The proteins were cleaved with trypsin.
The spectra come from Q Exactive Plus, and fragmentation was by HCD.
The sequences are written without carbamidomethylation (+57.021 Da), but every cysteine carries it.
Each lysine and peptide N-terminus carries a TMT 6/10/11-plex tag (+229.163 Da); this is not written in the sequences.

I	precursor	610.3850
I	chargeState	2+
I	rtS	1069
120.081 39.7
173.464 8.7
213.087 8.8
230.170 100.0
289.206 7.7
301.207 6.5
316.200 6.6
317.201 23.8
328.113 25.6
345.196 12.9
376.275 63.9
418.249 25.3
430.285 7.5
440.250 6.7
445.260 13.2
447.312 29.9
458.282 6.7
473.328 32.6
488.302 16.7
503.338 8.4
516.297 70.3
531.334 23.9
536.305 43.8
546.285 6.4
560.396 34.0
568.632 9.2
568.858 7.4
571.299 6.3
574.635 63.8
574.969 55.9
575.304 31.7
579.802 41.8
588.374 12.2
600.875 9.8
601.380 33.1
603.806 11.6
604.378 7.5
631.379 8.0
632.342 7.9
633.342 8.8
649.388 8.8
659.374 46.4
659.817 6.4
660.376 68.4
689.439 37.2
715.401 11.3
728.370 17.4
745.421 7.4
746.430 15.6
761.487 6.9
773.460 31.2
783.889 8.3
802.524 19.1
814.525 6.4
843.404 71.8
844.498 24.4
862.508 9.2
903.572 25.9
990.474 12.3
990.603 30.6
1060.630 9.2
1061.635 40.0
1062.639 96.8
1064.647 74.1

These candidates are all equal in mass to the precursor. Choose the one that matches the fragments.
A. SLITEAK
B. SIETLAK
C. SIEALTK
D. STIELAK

Candidate D.

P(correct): 0.99
Ion assignments:
y1 376.275
y2 447.312
y3 560.396
y4 689.439
y5 802.524
y6 903.572
b1 317.201
b2 418.249
b3 531.334
b4 660.376
b5 773.460
b6 844.498
y2-NH3 430.285
a1 289.206
a3 503.338
p-H2O(2+) 601.380
tag ion 230.170